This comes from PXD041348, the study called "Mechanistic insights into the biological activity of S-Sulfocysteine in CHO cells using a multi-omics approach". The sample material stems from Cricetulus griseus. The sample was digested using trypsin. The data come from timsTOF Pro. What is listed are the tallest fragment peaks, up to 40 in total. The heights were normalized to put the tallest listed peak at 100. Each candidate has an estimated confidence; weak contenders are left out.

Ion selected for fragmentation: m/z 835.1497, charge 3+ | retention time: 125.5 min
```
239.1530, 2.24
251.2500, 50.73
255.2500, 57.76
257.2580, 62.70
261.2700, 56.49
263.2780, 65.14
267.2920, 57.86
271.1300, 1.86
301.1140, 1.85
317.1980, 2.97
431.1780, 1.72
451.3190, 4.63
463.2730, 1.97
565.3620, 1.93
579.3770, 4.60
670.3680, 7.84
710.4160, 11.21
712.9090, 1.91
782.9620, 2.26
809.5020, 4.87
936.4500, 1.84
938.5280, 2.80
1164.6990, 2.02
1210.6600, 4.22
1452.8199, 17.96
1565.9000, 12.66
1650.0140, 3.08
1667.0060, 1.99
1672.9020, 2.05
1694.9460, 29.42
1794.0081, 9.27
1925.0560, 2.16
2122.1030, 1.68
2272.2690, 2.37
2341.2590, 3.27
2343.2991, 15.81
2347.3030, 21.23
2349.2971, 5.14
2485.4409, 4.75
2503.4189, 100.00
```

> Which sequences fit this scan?
- [TMTpro]-QK[TMTpro]TEDELLEVMQK[TMTpro] [0.99]

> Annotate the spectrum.
ion	m/z
y1	451.3190
y2	579.3770
b6++	670.3680
y3	710.4160
y5	938.5280
y7	1164.6990
b7	1452.8199
b8	1565.9000
b9	1694.9460
b10	1794.0081
b11	1925.0560
p	2503.4189

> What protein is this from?
Liver carboxylesterase 1-like protein (H671_3g9583, A0A061IFE2), residues 715 to 727; it is shared, with other genes numbering 5.

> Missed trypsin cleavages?
Total missed: 1 (after K2).

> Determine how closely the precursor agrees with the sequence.
Calculation gives m/z 835.1468, hence an error of +3.5 ppm.